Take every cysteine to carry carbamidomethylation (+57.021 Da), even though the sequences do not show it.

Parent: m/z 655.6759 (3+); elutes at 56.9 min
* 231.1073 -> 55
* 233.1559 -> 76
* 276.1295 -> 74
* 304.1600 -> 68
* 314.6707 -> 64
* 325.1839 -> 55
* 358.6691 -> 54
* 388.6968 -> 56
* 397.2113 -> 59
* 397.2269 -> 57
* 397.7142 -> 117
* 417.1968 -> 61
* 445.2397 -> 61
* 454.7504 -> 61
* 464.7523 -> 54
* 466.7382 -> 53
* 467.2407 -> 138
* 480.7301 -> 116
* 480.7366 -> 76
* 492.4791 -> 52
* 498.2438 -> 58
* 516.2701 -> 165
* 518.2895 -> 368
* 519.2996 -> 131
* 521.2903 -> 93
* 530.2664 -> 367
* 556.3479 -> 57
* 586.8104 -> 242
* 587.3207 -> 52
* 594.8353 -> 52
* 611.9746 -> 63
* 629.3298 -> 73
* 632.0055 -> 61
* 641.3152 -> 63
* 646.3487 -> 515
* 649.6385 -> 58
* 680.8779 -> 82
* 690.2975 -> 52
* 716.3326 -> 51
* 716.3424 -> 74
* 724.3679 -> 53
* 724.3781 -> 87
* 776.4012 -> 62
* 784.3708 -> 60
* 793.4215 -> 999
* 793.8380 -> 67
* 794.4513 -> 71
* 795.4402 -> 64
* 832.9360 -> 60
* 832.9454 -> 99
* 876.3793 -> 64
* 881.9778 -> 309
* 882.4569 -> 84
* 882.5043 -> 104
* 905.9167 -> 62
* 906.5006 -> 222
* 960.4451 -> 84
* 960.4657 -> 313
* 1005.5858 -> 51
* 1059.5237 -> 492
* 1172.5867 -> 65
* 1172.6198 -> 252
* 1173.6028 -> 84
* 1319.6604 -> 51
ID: AMVEREPFVIFQLTER
Confidence: firm, 99%
Runners-up: none close
Share of listed intensity explained: 63%
Bond coverage: 8 of 15
Taxon: Candidatus Lokiarchaeum
Neutral mass: 1964.006 Da
Residues whose order the peaks leave open: A1-M2, V3-E6, P7-F8, L13-T14, E15-R16
Assigned peaks: 304.1600 (y2); 518.2895 (y4); 646.3487 (y5); 793.4215 (y6); 397.2113 (y6++); 906.5006 (y7); 1005.5858 (y8); 881.9778 (y14++); 716.3424 (b6); 358.6691 (b6++); 960.4657 (b8); 480.7366 (b8++); 1059.5237 (b9); 530.2664 (b9++); 1172.6198 (b10); 586.8104 (b10++); 1319.6604 (b11); 724.3781 (b12++); 629.3298 (y5-NH3); 314.6707 (y5-H2O++); 776.4012 (y6-NH3); 388.6968 (y6-NH3++); 445.2397 (y7-NH3++); 680.8779 (y11-H2O++)

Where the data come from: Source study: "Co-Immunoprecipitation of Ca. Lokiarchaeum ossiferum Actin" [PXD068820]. Organism of origin: Candidatus Lokiarchaeum ossiferum. Conditions of this sample: material: formaldehyde-crosslinked cell lysate; treatment: IgG beads (control); extract: immunoprecipitation, on-bead digest. The digest was prepared with trypsin. For these measurements the instrument was timsTOF HT.